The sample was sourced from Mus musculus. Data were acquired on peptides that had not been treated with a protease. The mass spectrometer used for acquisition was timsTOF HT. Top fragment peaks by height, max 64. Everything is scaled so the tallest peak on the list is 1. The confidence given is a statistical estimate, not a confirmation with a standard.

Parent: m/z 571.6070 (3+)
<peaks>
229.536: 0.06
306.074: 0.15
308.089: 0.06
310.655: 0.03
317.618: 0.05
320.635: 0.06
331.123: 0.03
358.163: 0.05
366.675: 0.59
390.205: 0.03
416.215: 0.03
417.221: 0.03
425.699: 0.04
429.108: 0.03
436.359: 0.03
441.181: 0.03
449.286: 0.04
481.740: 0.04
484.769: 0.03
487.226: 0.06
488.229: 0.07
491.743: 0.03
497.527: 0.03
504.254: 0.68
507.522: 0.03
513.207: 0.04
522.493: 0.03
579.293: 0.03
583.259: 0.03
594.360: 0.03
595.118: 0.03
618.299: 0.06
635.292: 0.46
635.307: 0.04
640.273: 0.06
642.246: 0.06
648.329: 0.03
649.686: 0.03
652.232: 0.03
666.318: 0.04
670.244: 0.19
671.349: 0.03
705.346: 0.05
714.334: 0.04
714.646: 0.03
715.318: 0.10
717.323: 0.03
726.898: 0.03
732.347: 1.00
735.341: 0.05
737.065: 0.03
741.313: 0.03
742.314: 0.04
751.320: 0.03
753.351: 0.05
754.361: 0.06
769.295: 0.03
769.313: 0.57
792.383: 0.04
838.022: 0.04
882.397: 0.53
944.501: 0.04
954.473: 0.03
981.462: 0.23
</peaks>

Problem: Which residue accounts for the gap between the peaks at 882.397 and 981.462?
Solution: The distance between the peaks is 99.065, which fits the residue mass of valine (V), 99.068.

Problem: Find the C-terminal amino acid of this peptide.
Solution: Asparagine, symbol N.

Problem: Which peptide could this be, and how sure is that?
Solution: [Acetyl]-SSSNDHVLVPMSQRN
Confidence: secure

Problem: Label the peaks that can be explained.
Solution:
417.221 → y3 +QRN
504.254 → y4 +S
635.292 → y5 +M
732.347 → y6 +P
366.675 → y6++
416.215 → y7++ +V
944.501 → y8 +L
648.329 → y11++ +DHV
705.346 → y12++ +N
792.383 → y14++ +SS
670.244 → b6
769.313 → b7 +V
882.397 → b8 +L
981.462 → b9 +V
487.226 → y4-NH3
714.334 → y6-H2O
715.318 → y6-NH3
358.163 → y6-NH3++
652.232 → b6-H2O
642.246 → a6
741.313 → a7
449.286 → int. HVLV

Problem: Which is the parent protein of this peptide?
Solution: Broad substrate specificity ATP-binding cassette transporter ABCG2 (Abcg2, Q7TMS5), residues 2 to 16.

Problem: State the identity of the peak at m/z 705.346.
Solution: The signal at m/z 705.346 corresponds to y12++, namely the last 12 residues (NDHVLVPMSQRN), charge 2+.

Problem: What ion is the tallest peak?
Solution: Peak at m/z 732.347, assigned y6: the last 6 residues (PMSQRN), charge 1+.

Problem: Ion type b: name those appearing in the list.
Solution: b6, b7, b8 and b9.